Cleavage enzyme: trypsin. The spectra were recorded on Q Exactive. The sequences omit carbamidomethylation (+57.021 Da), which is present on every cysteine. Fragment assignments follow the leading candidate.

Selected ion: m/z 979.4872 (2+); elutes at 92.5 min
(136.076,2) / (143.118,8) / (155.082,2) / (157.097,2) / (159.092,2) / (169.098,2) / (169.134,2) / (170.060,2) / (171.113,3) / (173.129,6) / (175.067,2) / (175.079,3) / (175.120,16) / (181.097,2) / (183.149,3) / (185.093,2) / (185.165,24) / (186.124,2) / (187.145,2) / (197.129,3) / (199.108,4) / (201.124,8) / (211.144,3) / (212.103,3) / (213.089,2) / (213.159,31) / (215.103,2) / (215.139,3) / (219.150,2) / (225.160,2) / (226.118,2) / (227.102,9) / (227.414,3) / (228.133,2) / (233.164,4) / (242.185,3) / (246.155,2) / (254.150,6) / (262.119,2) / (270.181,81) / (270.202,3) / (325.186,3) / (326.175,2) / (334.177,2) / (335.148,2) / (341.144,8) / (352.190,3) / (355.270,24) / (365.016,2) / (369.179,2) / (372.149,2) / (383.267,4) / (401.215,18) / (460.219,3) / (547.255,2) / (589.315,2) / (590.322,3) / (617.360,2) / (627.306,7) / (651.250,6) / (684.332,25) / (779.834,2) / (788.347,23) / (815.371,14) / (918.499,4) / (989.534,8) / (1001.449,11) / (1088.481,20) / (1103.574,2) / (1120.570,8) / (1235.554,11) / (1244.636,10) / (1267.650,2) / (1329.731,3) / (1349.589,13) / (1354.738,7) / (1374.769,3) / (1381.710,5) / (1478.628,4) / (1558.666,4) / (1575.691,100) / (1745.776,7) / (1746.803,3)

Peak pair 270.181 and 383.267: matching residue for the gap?
Difference 113.086, in line with leucine or isoleucine (L/I) (residue mass 113.084).

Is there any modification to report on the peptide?
No, none.

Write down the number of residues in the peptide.
The peptide is 17 residues long.

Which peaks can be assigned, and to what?
y1 (175.120); y3 (401.215); y5 (627.306); y6 (684.332); y7 (815.371); y8 (1001.449); y9 (1088.481); y10 (1235.554); y11 (1349.589); y12 (1478.628); y13 (1575.691); y13++ (788.347); y15 (1745.776); b2 (213.159); b3 (270.181); b4 (383.267); y13-NH3 (1558.666); y13-NH3++ (779.834); a2 (185.165); a3 (242.185); a4 (355.270); internal GL-CO (143.118); internal GP (155.082); internal VG (157.097); internal GL (171.113); internal LP-CO (183.149); internal PE-CO (199.108); internal LP (211.144); internal PE (227.102); internal NF (262.119); internal PEN (341.144); W immonium (159.092)

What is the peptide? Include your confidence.
LVGLPENFSWMGPEPER 0.90

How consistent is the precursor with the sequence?
Calculated m/z: 979.4775; error: +9.9 ppm.

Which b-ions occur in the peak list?
b2, b3 and b4.

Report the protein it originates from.
Hydrolase, carbon-nitrogen family (MXAN_2064, Q1DAN0), residues 36 to 52.

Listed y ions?
y1, y3, y5, y6, y7, y8, y9, y10, y11, y12, y13 and y15.